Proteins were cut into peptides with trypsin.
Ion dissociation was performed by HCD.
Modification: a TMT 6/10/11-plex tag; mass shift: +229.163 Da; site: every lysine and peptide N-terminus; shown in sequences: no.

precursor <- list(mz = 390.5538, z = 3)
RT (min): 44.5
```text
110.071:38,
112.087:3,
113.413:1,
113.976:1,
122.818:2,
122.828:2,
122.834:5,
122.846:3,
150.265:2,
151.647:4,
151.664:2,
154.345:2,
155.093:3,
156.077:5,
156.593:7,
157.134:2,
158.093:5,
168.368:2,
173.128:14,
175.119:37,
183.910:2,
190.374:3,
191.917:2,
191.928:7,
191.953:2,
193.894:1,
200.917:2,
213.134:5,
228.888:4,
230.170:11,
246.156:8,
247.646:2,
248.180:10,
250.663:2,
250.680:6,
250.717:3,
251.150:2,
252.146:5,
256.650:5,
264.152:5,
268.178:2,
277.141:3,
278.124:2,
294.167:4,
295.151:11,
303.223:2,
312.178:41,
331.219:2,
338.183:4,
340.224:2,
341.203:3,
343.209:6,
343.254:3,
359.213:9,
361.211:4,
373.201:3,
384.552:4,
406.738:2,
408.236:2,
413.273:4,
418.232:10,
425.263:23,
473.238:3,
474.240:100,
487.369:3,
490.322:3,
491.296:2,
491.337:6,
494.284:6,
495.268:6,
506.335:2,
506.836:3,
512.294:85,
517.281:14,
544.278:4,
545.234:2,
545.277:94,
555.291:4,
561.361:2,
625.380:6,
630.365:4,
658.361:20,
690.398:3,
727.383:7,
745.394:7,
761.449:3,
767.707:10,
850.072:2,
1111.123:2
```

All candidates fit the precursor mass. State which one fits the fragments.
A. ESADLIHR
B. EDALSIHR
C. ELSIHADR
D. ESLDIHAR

EDALSIHR (B). The number of matched b and y ions is 8 for A, 13 for B, 2 for C and 3 for D.

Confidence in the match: very strong
Ions assigned: 110.071 H immonium; 112.087 R-NH3 immonium; 156.593 y2++; 158.093 y1-NH3; 175.119 y1; 213.134 y3++; 230.170 whole tag; 247.646 y4-H2O++; 251.150 internal IH; 256.650 y4++; 294.167 y2-H2O; 295.151 y2-NH3; 312.178 y2; 331.219 a1; 338.183 internal SIH; 359.213 b1; 384.552 prec-H2O+++; 408.236 y3-NH3; 425.263 y3; 474.240 b2; 494.284 y4-H2O; 495.268 y4-NH3; 512.294 y4; 517.281 a3; 545.277 b3; 625.380 y5; 630.365 a4; 658.361 b4; 727.383 b5-H2O; 745.394 b5